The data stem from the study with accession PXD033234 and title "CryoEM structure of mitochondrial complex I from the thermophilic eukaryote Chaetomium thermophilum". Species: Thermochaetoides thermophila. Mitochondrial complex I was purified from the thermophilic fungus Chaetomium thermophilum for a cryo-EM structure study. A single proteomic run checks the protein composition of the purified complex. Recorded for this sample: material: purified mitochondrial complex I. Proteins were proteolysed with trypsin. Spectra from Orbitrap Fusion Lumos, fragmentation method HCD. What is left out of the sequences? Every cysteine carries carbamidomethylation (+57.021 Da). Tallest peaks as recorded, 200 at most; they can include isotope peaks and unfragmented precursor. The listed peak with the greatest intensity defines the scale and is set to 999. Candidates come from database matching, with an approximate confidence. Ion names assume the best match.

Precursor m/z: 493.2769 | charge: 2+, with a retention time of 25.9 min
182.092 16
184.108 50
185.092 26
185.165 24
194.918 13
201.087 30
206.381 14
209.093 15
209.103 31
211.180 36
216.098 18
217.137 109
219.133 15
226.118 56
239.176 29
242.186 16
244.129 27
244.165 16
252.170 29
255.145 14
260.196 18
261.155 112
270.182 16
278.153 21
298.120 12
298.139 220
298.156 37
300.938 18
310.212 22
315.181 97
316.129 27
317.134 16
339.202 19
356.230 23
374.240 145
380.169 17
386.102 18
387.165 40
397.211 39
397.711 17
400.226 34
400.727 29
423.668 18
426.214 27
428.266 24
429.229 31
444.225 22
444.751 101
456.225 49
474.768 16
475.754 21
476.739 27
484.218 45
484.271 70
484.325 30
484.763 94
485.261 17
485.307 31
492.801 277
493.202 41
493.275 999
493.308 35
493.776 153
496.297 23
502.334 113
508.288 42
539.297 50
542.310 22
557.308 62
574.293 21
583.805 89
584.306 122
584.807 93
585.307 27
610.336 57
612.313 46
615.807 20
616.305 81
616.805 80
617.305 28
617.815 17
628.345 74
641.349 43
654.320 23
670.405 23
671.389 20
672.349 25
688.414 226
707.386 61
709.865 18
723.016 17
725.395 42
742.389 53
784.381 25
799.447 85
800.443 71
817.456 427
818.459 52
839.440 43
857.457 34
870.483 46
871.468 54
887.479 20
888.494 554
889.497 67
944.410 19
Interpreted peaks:
  261.155 y2 +NK
  374.240 y3 +L
  502.334 y4 +K
  688.414 y5 +W
  817.456 y6 +E
  888.494 y7 +A
  444.751 y7^2
  298.139 b3 +PAE
  484.218 b4 +W
  612.313 b5 +K
  725.395 b6 +L
  839.440 b7 +N
  244.129 y2-NH3
  356.230 y3-H2O
  484.325 y4-H2O
  485.307 y4-NH3
  671.389 y5-NH3
  799.447 y6-H2O
  400.226 y6-H2O^2
  870.483 y7-H2O
  871.468 y7-NH3
  707.386 b6-H2O
  456.225 a4
  484.271 precursor-H2O^2
  484.763 precursor-NH3^2
  493.275 precursor^2
  201.087 int AE
  242.186 int KL
  298.120 int EW-H2O
  315.181 int WK
  316.129 int EW
  387.165 int AEW
  426.214 int EWK-H2O
  428.266 int WKL
  444.225 int EWK
  542.310 int WKLN
  557.308 int EWKL
  400.727 y6-H2O^2 isotope
  485.261 precursor-NH3^2 isotope
  493.776 precursor^2 isotope
  800.443 y6-H2O isotope
  818.459 y6 isotope
  889.497 y7 isotope
Plausible peptides:
1. PAEWKLNK (secure, 99%)
Mods: none
Chemical formula: C46H72N12O12
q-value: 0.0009
Organism: Chaetomium thermophilum
Neutral mass: 984.539 Da
Order not fixed by the main ion series: none